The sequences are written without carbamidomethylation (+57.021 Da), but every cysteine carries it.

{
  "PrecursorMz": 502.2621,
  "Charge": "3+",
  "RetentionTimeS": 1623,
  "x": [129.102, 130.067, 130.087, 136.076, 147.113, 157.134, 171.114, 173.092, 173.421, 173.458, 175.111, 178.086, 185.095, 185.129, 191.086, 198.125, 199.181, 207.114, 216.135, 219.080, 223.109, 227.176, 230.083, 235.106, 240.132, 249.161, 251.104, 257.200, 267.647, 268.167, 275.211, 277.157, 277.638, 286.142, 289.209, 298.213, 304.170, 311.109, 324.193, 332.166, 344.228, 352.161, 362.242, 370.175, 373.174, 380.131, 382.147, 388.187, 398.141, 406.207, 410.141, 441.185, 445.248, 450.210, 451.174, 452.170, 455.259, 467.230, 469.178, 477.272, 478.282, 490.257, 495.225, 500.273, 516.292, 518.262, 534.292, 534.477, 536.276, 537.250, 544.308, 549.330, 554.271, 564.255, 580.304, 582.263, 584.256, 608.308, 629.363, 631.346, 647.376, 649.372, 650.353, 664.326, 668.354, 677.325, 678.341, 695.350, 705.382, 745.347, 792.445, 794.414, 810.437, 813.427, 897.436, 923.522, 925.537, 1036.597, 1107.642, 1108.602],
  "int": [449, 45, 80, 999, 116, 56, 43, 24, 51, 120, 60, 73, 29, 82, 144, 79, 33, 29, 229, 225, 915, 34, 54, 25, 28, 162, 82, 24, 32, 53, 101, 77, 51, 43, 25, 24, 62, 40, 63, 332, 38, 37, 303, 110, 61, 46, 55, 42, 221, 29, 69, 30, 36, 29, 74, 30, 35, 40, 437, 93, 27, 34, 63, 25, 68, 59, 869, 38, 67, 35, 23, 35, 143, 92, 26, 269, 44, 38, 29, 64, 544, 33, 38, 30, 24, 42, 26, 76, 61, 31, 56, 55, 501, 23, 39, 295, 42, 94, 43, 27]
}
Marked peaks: y1 +K = 147.113, y2 +K = 275.211, y3 +S = 362.242, y4 +D = 477.272, y5 +G = 534.292, y5++ = 267.647, y6 +L = 647.376, y6++ = 324.193, y7 +Y = 810.437, y8 +I = 923.522, y9 +I = 1036.597, y10 +A = 1107.642, b2 +SY = 251.104, b3 +M[+15.9949] = 398.141, b4 +A = 469.178, b5 +I = 582.263, b6 +I = 695.350, y1-H2O = 129.102, y1-NH3 = 130.087, y2-H2O = 257.200, y3-H2O = 344.228, y6-H2O = 629.363, y7-H2O = 792.445, b3-H2O = 380.131, b4-H2O = 451.174, b5-CH4SO = 518.262, b5-H2O = 564.255, b6-CH4SO = 631.346, b6-H2O = 677.325, b7-CH4SO = 794.414, a2 = 223.109, a4 = 441.185, a5 = 554.271, int(AI-CO) = 157.134, int(LG) = 171.114, int(AI) = 185.129, int(M[+15.9949]A-CO) = 191.086, int(SK-H2O) = 198.125, int(II-CO) = 199.181, int(SK) = 216.135, int(M[+15.9949]A) = 219.080, int(II) = 227.176, int(IY-CO) = 249.161, int(IY) = 277.157, int(LGD) = 286.142, int(AII) = 298.213, int(YM[+15.9949]) = 311.109, int(M[+15.9949]AI) = 332.166, int(LGDS) = 373.174, int(YM[+15.9949]A) = 382.147, int(GDSK) = 388.187, int(M[+15.9949]AII) = 445.248, imm. Y = 136.076
Top hit: SYM[+15.9949]AIIYLGDSKK
Chance of being right: 0.99
Could also be: none in contention
PTMs: oxidation on M3
Molecular formula: C68H109N15O21S
Error: +0.1 ppm
Bond coverage: 11 of 12
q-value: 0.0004
Taxon: Fusobacterium nucleatum
Neutral mass: 1503.764 Da

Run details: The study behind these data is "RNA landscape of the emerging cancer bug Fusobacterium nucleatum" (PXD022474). organism=Fusobacterium nucleatum subsp. nucleatum ATCC 23726. The sample: strain: ATCC 23726. The digesting enzyme was trypsin. Fragmentation by HCD; spectra measured on Orbitrap Fusion.